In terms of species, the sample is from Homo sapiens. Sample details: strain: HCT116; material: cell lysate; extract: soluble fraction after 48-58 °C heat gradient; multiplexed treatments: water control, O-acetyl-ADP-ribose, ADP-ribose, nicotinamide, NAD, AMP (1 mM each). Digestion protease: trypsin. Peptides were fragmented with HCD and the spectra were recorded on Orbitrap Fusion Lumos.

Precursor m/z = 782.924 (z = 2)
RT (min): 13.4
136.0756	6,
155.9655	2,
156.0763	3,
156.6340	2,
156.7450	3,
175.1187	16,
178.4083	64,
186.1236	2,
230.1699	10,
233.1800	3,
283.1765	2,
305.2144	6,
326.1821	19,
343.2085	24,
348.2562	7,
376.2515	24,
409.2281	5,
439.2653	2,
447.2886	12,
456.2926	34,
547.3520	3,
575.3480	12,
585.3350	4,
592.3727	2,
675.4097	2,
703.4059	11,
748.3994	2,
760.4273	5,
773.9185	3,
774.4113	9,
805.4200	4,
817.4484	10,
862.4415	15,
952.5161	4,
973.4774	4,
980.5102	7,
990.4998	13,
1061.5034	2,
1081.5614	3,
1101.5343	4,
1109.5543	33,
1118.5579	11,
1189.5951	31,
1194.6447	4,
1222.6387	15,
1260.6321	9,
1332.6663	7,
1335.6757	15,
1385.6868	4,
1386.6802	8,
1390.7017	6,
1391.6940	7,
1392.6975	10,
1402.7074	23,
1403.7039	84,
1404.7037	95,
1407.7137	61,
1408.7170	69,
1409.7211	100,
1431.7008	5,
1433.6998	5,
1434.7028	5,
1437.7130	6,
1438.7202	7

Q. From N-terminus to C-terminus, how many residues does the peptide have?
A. A total of 12 residues.

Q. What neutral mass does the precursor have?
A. Mass (neutral) 1563.833 Da, computed as (m/z − 1.00728) × 2.

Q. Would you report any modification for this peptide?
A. Yes - a TMTpro tag on the N-terminus.

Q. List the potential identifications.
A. (tmtpro)-AAQQGGYEIPAR - 99%

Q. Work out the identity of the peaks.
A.
136.0756,imm(Y)
175.1187,y1
305.2144,intact tag
326.1821,y3-NH3
343.2085,y3
348.2562,a1
376.2515,b1
439.2653,y4-NH3
447.2886,b2
456.2926,y4
547.3520,a3
575.3480,b3
585.3350,y5
675.4097,a4
703.4059,b4
748.3994,y6
760.4273,b5
773.9185,p-H2O(2+)
774.4113,p-NH3(2+)
805.4200,y7
817.4484,b6
862.4415,y8
952.5161,a7
973.4774,y9-NH3
980.5102,b7
990.4998,y9
1081.5614,a8
1101.5343,y10-NH3
1109.5543,b8
1118.5579,y10
1189.5951,y11
1194.6447,a9
1222.6387,b9

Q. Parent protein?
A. Kinesin light chain 1 (KLC1, Q07866), residues 201 to 212 (not unique: other genes encoding it, 2).

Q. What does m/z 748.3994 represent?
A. m/z 748.3994 is due to y6, that is, the last 6 residues (YEIPAR), charge 1+.

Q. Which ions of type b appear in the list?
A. b1, b2, b3, b4, b5, b6, b7, b8 and b9.

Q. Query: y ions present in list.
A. y1, y3, y4, y5, y6, y7, y8, y9, y10 and y11.